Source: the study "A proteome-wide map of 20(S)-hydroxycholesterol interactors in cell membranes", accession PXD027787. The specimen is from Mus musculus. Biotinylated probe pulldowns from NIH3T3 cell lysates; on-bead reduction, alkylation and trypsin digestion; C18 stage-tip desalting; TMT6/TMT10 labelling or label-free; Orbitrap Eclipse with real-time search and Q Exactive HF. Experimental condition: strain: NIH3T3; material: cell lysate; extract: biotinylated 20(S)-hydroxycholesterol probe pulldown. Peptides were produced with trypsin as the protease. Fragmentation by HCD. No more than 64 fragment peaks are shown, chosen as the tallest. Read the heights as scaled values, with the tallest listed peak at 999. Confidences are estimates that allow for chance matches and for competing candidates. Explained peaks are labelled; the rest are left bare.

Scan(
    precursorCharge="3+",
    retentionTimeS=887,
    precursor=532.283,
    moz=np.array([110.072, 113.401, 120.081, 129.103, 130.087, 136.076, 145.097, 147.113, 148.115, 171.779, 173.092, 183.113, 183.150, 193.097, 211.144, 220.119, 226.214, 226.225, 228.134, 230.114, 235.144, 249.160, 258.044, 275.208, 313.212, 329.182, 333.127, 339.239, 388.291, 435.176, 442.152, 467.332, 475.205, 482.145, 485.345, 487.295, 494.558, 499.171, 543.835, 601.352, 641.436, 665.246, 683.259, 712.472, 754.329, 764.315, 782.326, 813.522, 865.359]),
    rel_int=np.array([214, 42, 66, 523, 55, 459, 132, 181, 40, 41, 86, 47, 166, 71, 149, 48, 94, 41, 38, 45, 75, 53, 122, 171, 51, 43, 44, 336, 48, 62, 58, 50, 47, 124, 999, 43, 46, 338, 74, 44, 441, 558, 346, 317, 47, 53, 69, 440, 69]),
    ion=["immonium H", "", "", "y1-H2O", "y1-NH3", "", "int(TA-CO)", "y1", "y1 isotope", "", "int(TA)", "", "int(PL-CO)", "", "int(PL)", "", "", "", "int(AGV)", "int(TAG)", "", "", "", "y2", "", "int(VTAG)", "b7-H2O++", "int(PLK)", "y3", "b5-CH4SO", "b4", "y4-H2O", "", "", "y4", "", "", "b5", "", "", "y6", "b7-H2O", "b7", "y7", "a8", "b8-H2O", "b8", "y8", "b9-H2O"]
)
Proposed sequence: (carb)-M(ox)HGGGPSVTAGVPLKK
How sure: good, 85%
Other contenders: something unlisted - speculative, 15%
Formula: C68H115N21O21S | Calculated mass: 1593.8297 Da | Intensity explained: 79% | Cleavages seen: 10 of 15 | Protein match: Monofunctional C1-tetrahydrofolate synthase, mitochondrial (Mthfd1l, Q3V3R1) | Protein positions: 748-763 | Neutral mass: 1593.827 Da